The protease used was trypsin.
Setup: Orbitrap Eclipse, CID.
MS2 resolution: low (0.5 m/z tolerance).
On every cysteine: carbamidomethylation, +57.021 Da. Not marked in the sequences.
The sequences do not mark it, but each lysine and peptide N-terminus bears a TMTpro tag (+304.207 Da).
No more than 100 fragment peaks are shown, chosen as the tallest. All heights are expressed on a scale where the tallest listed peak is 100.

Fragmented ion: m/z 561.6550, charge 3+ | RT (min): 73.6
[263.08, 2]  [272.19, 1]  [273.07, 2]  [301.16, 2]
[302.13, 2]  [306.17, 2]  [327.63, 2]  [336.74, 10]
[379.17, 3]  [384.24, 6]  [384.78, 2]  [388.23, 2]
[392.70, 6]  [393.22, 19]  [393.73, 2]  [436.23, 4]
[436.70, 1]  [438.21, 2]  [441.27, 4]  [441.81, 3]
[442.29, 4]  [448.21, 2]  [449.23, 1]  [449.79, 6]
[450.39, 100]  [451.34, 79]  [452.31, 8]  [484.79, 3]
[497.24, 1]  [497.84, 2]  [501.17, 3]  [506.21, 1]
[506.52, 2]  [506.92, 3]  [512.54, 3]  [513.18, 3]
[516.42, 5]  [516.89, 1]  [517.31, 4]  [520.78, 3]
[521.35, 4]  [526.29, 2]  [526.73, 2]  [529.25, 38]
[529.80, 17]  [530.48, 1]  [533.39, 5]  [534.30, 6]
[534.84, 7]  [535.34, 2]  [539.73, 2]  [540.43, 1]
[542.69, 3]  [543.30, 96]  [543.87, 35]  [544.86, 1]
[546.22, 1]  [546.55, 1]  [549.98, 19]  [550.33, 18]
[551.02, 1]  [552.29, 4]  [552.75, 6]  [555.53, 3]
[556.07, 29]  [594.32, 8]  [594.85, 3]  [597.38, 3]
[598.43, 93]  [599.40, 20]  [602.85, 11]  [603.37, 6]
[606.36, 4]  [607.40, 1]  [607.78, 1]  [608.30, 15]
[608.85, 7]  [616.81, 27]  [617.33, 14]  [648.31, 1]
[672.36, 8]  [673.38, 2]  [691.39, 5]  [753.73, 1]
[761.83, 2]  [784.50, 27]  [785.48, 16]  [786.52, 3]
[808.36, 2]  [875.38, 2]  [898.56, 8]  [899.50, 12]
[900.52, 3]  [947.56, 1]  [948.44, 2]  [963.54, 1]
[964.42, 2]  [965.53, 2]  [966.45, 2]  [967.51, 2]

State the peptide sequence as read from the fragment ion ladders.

With a charge of 3+, the precursor at m/z 561.6550 amounts to 1681.943 Da as a neutral molecule.

y ions: C-terminus first, starting mass water plus a proton (19.018):
y1 451.34: +432.32 = K(+304.21)
y2 598.43: +147.09 = F
y3 784.50: +186.07 = W
y4 898.56: +114.06 = N
Last y ion to MH+: 784.39 = an unresolved gap

b series, N-terminal residue first, counted from a proton (1.007):
b1 442.29: +441.28 = H with the terminal +304.21
b3 672.36: +230.07 = maybe D + D, or E + T, or M + V; order not shown
b5 899.50: +227.14 = maybe A + R, or L/I + N, or Q + V; order not shown
The gap from the last b ion to the whole peptide (MH+, less water) is 765.44, which corresponds to an unresolved gap

Joining the ladders at b 672.36 and y 898.56: 113.04 = L/I

Reading, N- to C-terminus: H[230.07]LNWFK (unresolved stretches are given as masses). L = Leu or Ile.

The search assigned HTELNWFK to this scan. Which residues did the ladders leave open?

230.07 Da is TE, whose residues add up to 230.090.
Total: 1681.944 Da calculated, 1681.943 Da from the precursor.

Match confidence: confident
Ions assigned: y1 at 451.34, y2 at 598.43, y3 at 784.50, y4 at 898.56, y4^2+ at 449.79, b1 at 442.29, b3 at 672.36, b3^2+ at 336.74, b4^2+ at 393.22, b5 at 899.50, b5^2+ at 450.39, b7^2+ at 616.81, b2 or b6^2+ at 543.30, b7-NH3^2+ or b7-H2O^2+ at 608.30, precursor-H2O^3+ at 556.07, y1 isotope at 452.31, y2 isotope at 599.40, b3 isotope at 673.38, b5 isotope at 900.52